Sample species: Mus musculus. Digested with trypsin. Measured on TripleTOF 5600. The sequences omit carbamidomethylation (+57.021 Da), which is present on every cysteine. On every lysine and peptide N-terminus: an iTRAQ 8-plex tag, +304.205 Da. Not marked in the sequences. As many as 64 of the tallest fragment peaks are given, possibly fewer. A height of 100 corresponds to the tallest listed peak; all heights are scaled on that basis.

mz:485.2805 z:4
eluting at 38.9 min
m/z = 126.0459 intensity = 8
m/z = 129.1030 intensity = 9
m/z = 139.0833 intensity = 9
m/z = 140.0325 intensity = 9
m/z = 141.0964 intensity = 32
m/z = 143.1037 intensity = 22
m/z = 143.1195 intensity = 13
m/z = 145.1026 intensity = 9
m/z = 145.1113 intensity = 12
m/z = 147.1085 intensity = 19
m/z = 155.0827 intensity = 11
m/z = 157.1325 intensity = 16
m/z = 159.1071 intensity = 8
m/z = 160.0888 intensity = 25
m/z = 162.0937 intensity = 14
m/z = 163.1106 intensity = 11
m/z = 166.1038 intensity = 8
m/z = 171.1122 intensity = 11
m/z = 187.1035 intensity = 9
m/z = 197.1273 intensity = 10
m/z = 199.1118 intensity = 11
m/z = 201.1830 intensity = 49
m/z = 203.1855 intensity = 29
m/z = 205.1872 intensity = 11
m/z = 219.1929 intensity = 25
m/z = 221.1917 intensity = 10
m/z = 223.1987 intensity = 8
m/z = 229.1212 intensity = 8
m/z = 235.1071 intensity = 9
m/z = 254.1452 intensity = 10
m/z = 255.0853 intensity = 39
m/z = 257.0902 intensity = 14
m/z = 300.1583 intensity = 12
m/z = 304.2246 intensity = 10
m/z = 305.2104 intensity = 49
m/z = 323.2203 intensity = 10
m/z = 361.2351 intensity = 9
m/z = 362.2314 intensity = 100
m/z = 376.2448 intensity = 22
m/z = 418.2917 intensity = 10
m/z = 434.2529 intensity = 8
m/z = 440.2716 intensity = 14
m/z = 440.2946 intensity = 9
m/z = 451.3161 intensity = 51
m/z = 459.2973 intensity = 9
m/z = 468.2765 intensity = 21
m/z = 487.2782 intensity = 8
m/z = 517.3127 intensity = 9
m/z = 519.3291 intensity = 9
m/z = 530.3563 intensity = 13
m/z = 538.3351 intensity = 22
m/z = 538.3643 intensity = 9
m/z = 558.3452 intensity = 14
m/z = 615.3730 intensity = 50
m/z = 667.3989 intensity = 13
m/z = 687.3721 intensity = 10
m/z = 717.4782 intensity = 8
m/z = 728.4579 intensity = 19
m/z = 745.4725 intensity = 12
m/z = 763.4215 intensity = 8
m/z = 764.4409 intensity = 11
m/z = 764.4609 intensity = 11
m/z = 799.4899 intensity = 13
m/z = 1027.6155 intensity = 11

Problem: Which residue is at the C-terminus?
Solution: That is lysine (K).

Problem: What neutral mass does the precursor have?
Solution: 1937.093 Da, i.e. (m/z − 1.00728) × 4.

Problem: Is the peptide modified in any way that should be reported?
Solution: No modification to report.

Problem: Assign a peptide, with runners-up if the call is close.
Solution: {"GPVGLAIDFPESK": 0.99}

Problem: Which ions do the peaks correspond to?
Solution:
- 305.2104: tag ion
- 362.2314: b1
- 451.3161: y1
- 530.3563: a3
- 558.3452: b3
- 615.3730: b4
- 728.4579: b5
- 764.4409: y4
- 799.4899: b6
- 1027.6155: b8

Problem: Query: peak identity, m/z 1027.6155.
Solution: m/z 1027.6155 is b8: the first 8 residues (GPVGLAID), charge 1+.

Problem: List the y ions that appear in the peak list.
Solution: y1 and y4.

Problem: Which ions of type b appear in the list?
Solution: b1, b3, b4, b5, b6 and b8.